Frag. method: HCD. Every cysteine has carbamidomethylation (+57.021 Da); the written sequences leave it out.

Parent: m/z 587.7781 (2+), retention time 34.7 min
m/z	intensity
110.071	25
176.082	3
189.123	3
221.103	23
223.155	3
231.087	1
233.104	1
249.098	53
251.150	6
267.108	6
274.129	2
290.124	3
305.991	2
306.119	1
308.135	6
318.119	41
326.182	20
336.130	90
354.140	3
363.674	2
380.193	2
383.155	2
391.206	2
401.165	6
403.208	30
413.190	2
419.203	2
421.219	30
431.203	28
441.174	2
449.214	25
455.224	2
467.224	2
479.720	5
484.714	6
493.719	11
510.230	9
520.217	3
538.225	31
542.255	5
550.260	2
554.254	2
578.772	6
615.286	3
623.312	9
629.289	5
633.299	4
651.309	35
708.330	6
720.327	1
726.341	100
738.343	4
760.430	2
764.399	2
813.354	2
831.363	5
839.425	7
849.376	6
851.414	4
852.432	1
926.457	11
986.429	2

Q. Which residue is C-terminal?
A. Residue: glycine (G).

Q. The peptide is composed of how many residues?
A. Its length is 11 residues.

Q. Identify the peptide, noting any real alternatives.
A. [Gln->pyro-Glu]-QHSLPSSEHLG
Est. probability: 0.99

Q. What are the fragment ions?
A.
| m/z | ion |
|---|---|
| 189.123 | y2+ |
| 326.182 | y3+ |
| 455.224 | y4+ |
| 542.255 | y5+ |
| 629.289 | y6+ |
| 726.341 | y7+ |
| 363.674 | y7++ |
| 839.425 | y8+ |
| 926.457 | y9+ |
| 249.098 | b2+ |
| 336.130 | b3+ |
| 449.214 | b4+ |
| 633.299 | b6+ |
| 720.327 | b7+ |
| 849.376 | b8+ |
| 986.429 | b9+ |
| 493.719 | b9++ |
| 550.260 | b10++ |
| 708.330 | y7-H2O+ |
| 231.087 | b2-H2O+ |
| 318.119 | b3-H2O+ |
| 431.203 | b4-H2O+ |
| 615.286 | b6-H2O+ |
| 831.363 | b8-H2O+ |
| 484.714 | b9-H2O++ |
| 221.103 | a2+ |
| 308.135 | a3+ |
| 421.219 | a4+ |
| 578.772 | precursor-H2O++ |
| 223.155 | internal HL-CO |
| 251.150 | internal HL |
| 267.108 | internal EH |
| 354.140 | internal SEH |
| 380.193 | internal EHL |
| 401.165 | internal PSSE |
| 441.174 | internal SSEH |
| 467.224 | internal SEHL |
| 538.225 | internal PSSEH |
| 651.309 | internal PSSEHL |
| 110.071 | Imm-H |

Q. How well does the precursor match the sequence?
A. A theoretical m/z of 587.7780 puts the error at +0.2 ppm.

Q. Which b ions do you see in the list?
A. b2, b3, b4, b6, b7, b8, b9 and b10.

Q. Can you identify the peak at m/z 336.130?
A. m/z 336.130 corresponds to b3+, i.e. the first 3 residues (QHS), charge 1+.